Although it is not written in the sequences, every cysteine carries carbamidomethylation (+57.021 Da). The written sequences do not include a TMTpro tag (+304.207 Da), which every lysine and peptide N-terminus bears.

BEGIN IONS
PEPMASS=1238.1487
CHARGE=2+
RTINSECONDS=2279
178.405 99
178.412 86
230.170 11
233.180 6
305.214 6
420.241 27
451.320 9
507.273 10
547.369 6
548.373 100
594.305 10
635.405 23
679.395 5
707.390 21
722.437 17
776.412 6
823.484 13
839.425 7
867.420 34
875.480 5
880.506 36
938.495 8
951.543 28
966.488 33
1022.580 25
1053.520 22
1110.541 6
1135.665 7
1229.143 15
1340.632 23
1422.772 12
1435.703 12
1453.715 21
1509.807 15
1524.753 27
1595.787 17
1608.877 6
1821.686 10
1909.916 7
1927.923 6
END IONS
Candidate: DSSLCVSGETLAAGTSSPK (prob. 99%)
Modified residues: only the fixed ones
Elemental formula: C91[13C]14H177N23[15N]4O38S
Monoisotopic mass: 2474.2820 Da
Matched intensity: 73%
Bond coverage: 17 of 18
Protein: TATA element modulatory factor (TMF1, P82094)
Location: 154-172
Protein's organism: Homo sapiens
Neutral mass: 2474.283 Da
Order taken from the database: E9-T10
Peaks accounted for: y1 451.320, y2 548.373, y3 635.405, y4 722.437, y5 823.484, y6 880.506, y7 951.543, y8 1022.580, y9 1135.665, y12 1422.772, y13 1509.807, y14 1608.877, b1 420.241, b2 507.273, b3 594.305, b4 707.390, b5 867.420, b6 966.488, b7 1053.520, b8 1110.541, b10 1340.632, b11 1453.715, b12 1524.753, b13 1595.787, b17 1927.923, b11-H2O 1435.703, b17-H2O 1909.916, a4 679.395, a5 839.425, a6 938.495, precursor-H2O 2+ 1229.143, intact tag 305.214

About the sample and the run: Biological source: Homo sapiens. The peptides result from digestion with trypsin. The instrument was Orbitrap Fusion Lumos, and the fragmentation method was HCD.